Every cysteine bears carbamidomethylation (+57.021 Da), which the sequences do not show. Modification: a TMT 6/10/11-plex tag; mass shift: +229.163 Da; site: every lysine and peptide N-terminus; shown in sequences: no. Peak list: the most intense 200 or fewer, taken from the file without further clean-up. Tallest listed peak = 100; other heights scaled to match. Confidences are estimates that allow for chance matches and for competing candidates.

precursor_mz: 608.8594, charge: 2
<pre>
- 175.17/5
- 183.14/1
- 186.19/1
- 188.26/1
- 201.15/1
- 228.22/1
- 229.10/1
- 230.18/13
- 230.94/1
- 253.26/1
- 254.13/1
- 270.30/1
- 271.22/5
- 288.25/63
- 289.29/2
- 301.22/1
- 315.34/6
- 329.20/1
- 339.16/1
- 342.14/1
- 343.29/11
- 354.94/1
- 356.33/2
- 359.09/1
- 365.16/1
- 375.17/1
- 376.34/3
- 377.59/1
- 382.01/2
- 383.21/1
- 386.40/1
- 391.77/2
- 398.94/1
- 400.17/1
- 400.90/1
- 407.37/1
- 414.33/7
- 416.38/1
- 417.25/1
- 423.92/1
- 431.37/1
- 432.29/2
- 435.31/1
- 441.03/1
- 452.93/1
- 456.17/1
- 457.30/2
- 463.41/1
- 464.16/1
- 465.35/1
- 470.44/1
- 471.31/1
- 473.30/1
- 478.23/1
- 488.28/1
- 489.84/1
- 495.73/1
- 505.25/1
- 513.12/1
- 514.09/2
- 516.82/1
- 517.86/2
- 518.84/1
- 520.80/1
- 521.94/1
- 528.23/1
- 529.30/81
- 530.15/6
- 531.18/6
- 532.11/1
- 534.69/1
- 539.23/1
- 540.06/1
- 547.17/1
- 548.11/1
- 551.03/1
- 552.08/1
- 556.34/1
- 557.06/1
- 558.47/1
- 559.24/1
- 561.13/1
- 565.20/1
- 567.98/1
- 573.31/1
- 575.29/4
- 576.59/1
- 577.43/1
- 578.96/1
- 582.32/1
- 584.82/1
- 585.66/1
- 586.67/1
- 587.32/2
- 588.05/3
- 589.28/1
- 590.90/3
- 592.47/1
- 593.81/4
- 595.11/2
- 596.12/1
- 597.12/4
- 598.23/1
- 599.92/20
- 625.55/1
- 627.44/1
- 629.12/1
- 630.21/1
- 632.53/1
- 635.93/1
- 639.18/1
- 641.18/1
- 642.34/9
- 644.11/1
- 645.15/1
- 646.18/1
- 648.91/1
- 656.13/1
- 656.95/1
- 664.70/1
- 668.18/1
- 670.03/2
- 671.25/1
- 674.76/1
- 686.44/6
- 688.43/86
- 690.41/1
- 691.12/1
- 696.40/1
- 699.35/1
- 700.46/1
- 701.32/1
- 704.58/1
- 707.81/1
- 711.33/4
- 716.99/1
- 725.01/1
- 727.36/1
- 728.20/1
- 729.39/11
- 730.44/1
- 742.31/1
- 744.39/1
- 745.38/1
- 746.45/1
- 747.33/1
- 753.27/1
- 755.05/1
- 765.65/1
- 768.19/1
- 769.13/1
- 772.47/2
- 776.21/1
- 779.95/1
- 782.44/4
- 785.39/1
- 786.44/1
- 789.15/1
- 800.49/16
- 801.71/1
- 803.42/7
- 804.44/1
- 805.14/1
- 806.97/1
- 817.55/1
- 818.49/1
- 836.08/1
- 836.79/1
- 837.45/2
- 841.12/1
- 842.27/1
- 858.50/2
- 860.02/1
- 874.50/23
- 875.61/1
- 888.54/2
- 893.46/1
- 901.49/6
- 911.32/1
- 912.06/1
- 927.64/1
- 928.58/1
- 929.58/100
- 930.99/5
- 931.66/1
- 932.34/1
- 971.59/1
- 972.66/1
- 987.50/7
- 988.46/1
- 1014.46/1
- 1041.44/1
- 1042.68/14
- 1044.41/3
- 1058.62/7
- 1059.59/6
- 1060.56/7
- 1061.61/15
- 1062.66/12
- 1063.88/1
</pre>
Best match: LADLSAELR
Reliability: 99%
Mods: only the fixed ones | Elemental formula: C50[13C]4H94N13[15N]O17 | Cleavages seen: 8 of 8 | Observed mass: 1215.704 Da
Assignments:
| m/z | ion |
|---|---|
| 175.17 | y1 +R |
| 288.25 | y2 +L |
| 575.29 | y5 +SAE |
| 688.43 | y6 +L |
| 803.42 | y7 +D |
| 874.50 | y8 +A |
| 343.29 | b1 +L |
| 414.33 | b2 +A |
| 529.30 | b3 +D |
| 642.34 | b4 +L |
| 729.39 | b5 +S |
| 800.49 | b6 +A |
| 929.58 | b7 +E |
| 1042.68 | b8 +L |
| 271.22 | y2-NH3 |
| 782.44 | b6-H2O |
| 315.34 | a1 |
| 599.92 | parent-H2O++ |
| 530.15 | b3 isotope |
| 730.44 | b5 isotope |
| 804.44 | y7 isotope |
| 875.61 | y8 isotope |

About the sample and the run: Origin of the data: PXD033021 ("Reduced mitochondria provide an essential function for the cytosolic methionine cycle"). Sampled organism(s): Paratrimastix pyriformis. Proteins were proteolysed with trypsin. Acquired on Orbitrap Fusion with CID. Fragment masses are of low resolution, good to about 0.5 m/z.